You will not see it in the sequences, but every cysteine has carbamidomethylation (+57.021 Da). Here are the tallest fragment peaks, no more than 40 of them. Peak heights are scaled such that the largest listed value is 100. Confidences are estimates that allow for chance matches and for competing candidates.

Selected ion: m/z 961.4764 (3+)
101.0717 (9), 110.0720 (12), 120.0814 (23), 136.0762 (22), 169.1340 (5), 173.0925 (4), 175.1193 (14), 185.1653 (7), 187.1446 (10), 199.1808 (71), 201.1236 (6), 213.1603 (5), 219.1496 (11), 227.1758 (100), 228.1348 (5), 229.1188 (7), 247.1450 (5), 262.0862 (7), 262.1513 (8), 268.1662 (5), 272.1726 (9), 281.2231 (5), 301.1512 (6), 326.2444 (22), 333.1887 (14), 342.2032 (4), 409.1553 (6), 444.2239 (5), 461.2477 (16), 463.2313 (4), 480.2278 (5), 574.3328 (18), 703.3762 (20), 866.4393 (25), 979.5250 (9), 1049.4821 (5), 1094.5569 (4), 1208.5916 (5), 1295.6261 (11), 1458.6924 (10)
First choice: LLVFGGM(ox)VEYGK(gg)YSNDLYELQASR
How sure: 99%
Elemental formula: C129H196N32O41S | Theoretical neutral mass: 2881.3956 Da | Matched intensity: 86% | Backbone bonds with an ion: 14 of 23 | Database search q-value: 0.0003 | Protein: Host cell factor 1 (HCFC1, P51610) | Protein positions: 94-117 | Taxon: Homo sapiens | Observed mass: 2881.407 Da | Stretches of unproven order: F4-K12
Assignments:
- imm. Q, 101.0717
- imm. F, 120.0814
- imm. Y, 136.0762
- y1, 175.1193
- int(LV-CO), 185.1653
- a2, 199.1808
- int(VE-CO), 201.1236
- int(LV), 213.1603
- int(VF-CO), 219.1496
- b2, 227.1758
- int(VE), 229.1188
- int(VF), 247.1450
- int(GGM(ox)), 262.0862
- y2, 262.1513
- b3, 326.2444
- y3, 333.1887
- int(FGGM(ox)), 409.1553
- y4-NH3, 444.2239
- y4, 461.2477
- int(YGK(gg)), 463.2313
- y5, 574.3328
- y6, 703.3762
- y7, 866.4393
- y8, 979.5250
- y9, 1094.5569
- y10, 1208.5916
- y11, 1295.6261
- y12, 1458.6924

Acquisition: The sample was prepared from Homo sapiens. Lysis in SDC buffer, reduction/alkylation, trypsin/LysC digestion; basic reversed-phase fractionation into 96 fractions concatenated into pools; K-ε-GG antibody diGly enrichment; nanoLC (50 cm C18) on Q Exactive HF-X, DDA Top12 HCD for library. The sample: strain: U2OS; material: cells; treatment: MG132 (proteasome inhibitor); dose: 10 µM; time: 4 h; medium: DMEM with 10% fetal bovine serum; extract: diGly (K-ε-GG) antibody enrichment; fraction: pool P2. Peptides were generated by digestion with trypsin. Fragment ions were generated by HCD.